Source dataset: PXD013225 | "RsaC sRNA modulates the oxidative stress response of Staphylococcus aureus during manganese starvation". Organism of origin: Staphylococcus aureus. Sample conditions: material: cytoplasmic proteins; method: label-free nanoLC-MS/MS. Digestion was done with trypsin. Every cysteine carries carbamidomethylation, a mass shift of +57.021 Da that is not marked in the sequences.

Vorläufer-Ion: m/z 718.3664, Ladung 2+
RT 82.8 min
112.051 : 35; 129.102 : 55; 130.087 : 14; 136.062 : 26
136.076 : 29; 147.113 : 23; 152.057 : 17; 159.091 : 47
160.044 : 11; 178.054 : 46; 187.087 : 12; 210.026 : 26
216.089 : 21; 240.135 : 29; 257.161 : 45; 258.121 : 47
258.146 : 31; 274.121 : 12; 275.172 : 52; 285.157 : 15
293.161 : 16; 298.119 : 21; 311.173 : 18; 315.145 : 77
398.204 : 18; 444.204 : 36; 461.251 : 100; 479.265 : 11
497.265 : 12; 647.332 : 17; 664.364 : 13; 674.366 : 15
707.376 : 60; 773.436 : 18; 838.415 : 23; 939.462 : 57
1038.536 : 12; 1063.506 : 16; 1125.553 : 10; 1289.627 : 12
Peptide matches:
1) [-17.0265]-QKASVTMPTSFQK, probability 40%
2) [-17.0265]-QKASVTMPTSQFK, probability 35%
3) something unlisted, probability 25%
Ions assigned for the first candidate:
ion	m/z
y1-H2O	129.102
y1-NH3	130.087
y1	147.113
b2	240.135
y2-H2O	257.161
y2-NH3	258.146
y2	275.172
b3-H2O	293.161
b3	311.173
b4	398.204
b5-H2O	479.265
y6	707.376
y7	838.415
y8	939.462
y9	1038.536
y10	1125.553
b12	1289.627